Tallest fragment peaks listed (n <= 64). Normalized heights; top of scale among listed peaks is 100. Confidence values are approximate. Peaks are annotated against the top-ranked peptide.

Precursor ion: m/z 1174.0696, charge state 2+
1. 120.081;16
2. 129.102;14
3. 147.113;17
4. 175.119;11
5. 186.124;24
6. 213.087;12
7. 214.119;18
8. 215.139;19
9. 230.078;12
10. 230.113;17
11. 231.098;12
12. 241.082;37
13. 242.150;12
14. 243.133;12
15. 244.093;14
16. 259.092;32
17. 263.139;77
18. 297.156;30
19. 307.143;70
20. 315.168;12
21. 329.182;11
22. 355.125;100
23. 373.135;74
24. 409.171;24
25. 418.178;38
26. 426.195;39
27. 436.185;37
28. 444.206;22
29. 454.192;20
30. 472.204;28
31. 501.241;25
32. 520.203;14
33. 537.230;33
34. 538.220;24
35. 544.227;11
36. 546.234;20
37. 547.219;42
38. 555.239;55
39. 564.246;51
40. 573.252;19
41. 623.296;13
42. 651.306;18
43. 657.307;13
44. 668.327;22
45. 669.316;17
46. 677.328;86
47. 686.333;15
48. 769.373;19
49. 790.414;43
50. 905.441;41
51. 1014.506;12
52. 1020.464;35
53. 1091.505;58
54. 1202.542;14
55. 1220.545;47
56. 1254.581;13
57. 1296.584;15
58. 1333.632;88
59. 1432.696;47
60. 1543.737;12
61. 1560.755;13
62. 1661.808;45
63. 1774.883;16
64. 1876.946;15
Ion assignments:
- b3-H2O, 355.125
- y11, 1333.632
- y5, 677.328
- b3, 373.135
- y2, 307.143
- y9, 1091.505
- b5-H2O, 555.239
- y4, 564.246
- y10, 1220.545
- y12, 1432.696
- y14, 1661.808
- y6, 790.414
- y4-NH3, 547.219
- y7, 905.441
- y3-H2O, 418.178
- y3, 436.185
- b2-H2O, 241.082
- y8, 1020.464
- b2, 259.092
- internal-NVT-H2O, 297.156
- b4, 472.204
- internal-NV-CO, 186.124
- a4, 444.206
- b6-H2O, 668.327
- y4-H2O, 546.234
- b4-H2O, 454.192
- b7-H2O, 769.373
- b5, 573.252
- internal-TL, 215.139
- internal-NV, 214.119
- y1, 147.113
- b6-NH3, 669.316
- internal-TQ, 230.113
- y15, 1774.883
- b6, 686.333
- y1-H2O, 129.102
- internal-EN, 244.093
- y10-H2O, 1202.542
- y13, 1560.755
- a2, 231.098
- internal-LE, 243.133
- b9, 1014.506
- y13-NH3, 1543.737
- internal-NVT, 315.168
- internal-LQ, 242.150
- internal-TQV, 329.182
Likeliest peptide: EENVTLTQVLEADDILQEC(+57.02)K, probability 0.99
PTMs: carbamidomethylation on C19 | Chemical formula: C98H163N25O39S | Intensity explained: 79% | Backbone bonds with an ion: 18 of 19

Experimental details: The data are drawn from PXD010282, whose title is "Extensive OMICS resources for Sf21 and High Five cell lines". The study's record names Spodoptera frugiperda and Trichoplusia ni. Experimental condition: strain: Sf21; material: cells; extract: tryptic peptides, high pH reversed-phase prefractionated; method: MaxQuant Andromeda peak list, HCD FTMS. Proteins were digested with trypsin. Fragment peaks have been charge-reduced to 1+ wherever their charge could be determined.